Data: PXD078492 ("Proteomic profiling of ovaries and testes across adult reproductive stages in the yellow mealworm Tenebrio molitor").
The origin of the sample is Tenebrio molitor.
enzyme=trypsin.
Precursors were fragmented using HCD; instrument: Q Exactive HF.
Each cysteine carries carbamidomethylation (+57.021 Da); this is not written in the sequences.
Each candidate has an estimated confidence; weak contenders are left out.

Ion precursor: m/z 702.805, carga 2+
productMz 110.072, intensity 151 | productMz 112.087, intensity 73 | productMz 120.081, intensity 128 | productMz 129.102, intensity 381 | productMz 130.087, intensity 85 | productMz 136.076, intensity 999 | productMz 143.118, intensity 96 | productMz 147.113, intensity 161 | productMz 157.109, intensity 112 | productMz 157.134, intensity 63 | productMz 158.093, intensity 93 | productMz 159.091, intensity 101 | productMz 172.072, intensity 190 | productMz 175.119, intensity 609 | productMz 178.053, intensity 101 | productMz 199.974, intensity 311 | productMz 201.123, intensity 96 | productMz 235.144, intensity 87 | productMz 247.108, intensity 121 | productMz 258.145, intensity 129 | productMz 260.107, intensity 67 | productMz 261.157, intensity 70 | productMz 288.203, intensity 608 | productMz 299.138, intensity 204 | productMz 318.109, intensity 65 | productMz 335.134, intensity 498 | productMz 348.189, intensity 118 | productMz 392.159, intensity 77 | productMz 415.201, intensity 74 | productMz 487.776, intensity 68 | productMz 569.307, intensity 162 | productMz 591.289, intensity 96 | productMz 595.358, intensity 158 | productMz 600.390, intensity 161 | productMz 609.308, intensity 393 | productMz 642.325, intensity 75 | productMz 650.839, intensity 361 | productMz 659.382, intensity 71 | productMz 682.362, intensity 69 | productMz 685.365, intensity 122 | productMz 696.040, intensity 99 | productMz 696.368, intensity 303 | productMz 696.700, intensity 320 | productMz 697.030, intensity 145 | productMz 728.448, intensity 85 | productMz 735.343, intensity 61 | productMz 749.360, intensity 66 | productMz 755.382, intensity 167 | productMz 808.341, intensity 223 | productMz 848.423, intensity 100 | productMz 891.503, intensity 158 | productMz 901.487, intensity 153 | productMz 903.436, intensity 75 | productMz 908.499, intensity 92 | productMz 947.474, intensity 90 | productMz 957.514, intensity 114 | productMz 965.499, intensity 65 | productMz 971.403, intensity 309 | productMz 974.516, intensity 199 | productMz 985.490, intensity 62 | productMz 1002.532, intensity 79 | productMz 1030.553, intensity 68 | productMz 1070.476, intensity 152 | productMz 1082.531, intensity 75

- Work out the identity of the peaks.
  136.076	immonium Y
335.134	b3
129.102	y1-H2O
971.403	y8
808.341	y7
172.072	b2
147.113	y1
1070.476	y9
348.189	y3
159.091	immonium W
591.289	y5
130.087	y1-NH3
318.109	b3-NH3

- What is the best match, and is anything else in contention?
  NGYVYGCGWNSK (prob. 0.99)

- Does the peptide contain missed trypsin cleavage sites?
  Missed cleavages: none.

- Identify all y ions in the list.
  y1, y3, y5, y7, y8 and y9.

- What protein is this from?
  Probable NADH dehydrogenase [ubiquinone] iron-sulfur protein 7, mitochondrial (GEV33_012352, A0A8J6H991), residues 234 to 245.

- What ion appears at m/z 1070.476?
  That's y9 at m/z 1070.476, in other words the last 9 residues (VYGCGWNSK), charge 1+.